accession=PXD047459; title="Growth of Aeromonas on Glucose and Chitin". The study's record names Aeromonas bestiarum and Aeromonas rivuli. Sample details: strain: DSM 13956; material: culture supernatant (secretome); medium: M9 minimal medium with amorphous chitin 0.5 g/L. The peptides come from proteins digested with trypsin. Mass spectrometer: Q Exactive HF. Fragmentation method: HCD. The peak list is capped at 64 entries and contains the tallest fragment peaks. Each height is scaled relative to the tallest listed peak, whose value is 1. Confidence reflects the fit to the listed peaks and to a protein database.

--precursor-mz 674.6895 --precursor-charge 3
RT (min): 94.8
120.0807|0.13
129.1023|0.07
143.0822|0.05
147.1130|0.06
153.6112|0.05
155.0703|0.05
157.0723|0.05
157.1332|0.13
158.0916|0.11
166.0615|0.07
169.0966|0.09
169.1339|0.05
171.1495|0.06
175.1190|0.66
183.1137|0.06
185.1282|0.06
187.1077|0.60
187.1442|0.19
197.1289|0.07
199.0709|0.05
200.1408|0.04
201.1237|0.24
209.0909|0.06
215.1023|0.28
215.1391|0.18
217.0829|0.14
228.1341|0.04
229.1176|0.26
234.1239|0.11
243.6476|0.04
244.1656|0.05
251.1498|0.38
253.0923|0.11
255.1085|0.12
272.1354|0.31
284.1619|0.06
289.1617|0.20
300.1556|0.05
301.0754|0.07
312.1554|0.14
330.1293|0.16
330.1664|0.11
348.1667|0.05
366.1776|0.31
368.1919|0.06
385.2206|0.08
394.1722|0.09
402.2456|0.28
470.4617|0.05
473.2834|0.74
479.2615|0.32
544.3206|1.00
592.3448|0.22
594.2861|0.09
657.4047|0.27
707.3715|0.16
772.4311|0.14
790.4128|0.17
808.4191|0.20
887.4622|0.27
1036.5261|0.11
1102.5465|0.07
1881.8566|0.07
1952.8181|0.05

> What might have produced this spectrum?
IHDLLDTLDVDDIAALNR
Probability correct: 99%

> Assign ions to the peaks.
143.0822 -> int. AA, 157.1332 -> int. IA-CO, 158.0916 -> y1-NH3, 175.1190 -> y1, 185.1282 -> int. IA, 187.1077 -> int. DV-CO, 187.1442 -> int. TL-CO, 197.1289 -> int. TL-H2O, 199.0709 -> int. DT-H2O, 200.1408 -> int. LN-CO, 201.1237 -> int. DL-CO, 215.1023 -> int. DV, 215.1391 -> int. TL, 217.0829 -> int. DT, 228.1341 -> int. LN, 229.1176 -> int. DL, 251.1498 -> b2, 253.0923 -> int. HD, 272.1354 -> y2-NH3, 289.1617 -> y2, 300.1556 -> int. DIA, 312.1554 -> int. LDT-H2O, 330.1293 -> int. DVD, 330.1664 -> int. LDT, 348.1667 -> b3-H2O, 366.1776 -> b3, 385.2206 -> y3-NH3, 402.2456 -> y3, 473.2834 -> y4, 479.2615 -> b4, 544.3206 -> y5, 592.3448 -> b5, 657.4047 -> y6, 707.3715 -> b6, 772.4311 -> y7, 790.4128 -> b7-H2O, 808.4191 -> b7, 887.4622 -> y8, 1036.5261 -> b9

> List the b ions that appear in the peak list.
b2, b3, b4, b5, b6, b7 and b9.

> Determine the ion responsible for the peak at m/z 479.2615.
The peak at m/z 479.2615 is assigned to b4, which represents the first 4 residues (IHDL), charge 1+.

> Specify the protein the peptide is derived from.
Phosphoenolpyruvate synthase (ppsA, A0AAP4N7E6, Aeromonas bestiarum), residues 66 to 83 (other genes whose proteins hold it: 1).

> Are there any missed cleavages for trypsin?
The peptide contains none.